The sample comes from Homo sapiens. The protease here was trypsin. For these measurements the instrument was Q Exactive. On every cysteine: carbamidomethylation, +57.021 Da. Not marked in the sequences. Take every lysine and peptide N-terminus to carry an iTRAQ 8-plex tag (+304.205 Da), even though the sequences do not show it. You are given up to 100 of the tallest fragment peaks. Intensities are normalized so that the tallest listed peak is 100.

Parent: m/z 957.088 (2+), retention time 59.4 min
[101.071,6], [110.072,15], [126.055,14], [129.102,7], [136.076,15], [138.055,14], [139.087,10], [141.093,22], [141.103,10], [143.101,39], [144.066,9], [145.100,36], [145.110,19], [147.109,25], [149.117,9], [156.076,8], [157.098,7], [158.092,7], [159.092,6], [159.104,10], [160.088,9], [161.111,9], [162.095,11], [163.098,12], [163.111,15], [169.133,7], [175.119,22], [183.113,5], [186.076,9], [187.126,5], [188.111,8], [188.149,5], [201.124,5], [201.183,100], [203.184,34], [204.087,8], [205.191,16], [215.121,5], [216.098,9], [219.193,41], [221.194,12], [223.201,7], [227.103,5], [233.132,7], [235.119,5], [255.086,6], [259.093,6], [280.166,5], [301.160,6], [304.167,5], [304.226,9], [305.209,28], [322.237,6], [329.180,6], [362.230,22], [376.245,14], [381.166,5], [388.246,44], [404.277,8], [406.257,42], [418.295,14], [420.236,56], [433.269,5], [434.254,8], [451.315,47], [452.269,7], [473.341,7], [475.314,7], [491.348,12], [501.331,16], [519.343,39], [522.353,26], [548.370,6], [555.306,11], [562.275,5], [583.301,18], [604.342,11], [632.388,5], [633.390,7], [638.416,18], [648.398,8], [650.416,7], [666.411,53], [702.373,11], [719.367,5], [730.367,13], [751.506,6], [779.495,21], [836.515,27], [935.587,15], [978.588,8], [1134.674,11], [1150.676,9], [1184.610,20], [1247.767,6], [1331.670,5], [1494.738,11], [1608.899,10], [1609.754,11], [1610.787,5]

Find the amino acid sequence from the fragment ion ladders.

Precursor (2+) at m/z 957.088: neutral mass 1912.161 Da.

The y ladder begins at 19.018 (water plus a proton) and is read from the C-terminus:
y1 451.315: +432.297 = K(+304.21)
y2 522.353: +71.038 = A
y3 650.416: +128.063 = Q
y? 978.588: +328.172 = a gap (residues unknown)
y? 1134.674: +156.086 = a gap (could be R, or G + V, in either order)
y? 1247.767: +113.093 = L/I
From the final y ion to the full peptide (MH+): 665.40 = a gap (residues unknown)

b-ion ladder, read starting at the N-terminus, from a single proton (1.007):
b1 406.257: +405.250 = T with the terminal +304.21
b2 519.343: +113.086 = L/I
b3 666.411: +147.068 = F
b4 779.495: +113.084 = L/I
b5 836.515: +57.020 = G
b6 935.587: +99.072 = V
b8 1150.676: +215.089 = a gap (could be N + T, or Q + S, in either order)

Given the precursor mass, the b ion at 1150.676 and the y ion at 650.416 break bonds that are 113.08 apart: L/I

These steps get as far as TLFLGV[gap 215.089]LQAK, leaving the gaps open. Read L as L or I.

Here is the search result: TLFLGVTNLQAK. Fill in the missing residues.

215.089 Da is TN, whose residues add up to 215.091.
Whole peptide: calculated 1912.161 Da, measured 1912.161.

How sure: 99%
Peak labels: b3 (666.41), y1 (451.32), b1 (406.26), b2 (519.34), intact tag (305.21), b5 (836.52), y2 (522.35), b4 (779.50), a3 (638.42), b2-H2O (501.33), b6 (935.59), a2 (491.35), y8 (1134.67), b8 (1150.68), y6 (978.59), b3-H2O (648.40), y3 (650.42), y3-NH3 (633.39), immonium Q (101.07), TNL internal (329.18), y9 (1247.77)